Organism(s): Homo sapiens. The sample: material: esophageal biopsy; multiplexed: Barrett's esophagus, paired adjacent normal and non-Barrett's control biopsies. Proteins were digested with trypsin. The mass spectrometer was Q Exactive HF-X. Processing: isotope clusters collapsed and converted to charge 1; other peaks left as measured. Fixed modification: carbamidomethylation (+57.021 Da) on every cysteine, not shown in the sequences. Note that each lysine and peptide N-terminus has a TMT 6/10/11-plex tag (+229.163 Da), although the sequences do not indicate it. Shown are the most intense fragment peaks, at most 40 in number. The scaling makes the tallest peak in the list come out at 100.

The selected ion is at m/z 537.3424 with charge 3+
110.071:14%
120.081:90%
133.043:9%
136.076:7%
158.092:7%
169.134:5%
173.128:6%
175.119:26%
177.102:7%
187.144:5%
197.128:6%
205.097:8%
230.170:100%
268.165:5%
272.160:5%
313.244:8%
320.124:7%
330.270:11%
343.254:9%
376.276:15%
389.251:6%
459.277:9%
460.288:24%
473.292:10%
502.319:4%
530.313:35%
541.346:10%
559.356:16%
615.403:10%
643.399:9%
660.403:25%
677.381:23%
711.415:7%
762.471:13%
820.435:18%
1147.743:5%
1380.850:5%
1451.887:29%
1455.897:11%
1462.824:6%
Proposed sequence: LLKEYEK
Chance of being right: 90%
Mods: only the fixed ones | Error: -0.3 ppm | Share of listed intensity explained: 21% | Cleavages seen: 2 of 6 | Protein: DCC-interacting protein 13-alpha (APPL1, Q9UKG1) | Location: 64-70 | Species: Homo sapiens
Labelled peaks: y1 +K (376.276) | b1 +L (343.254) | imm(Y) (136.076) | tag ion (230.170)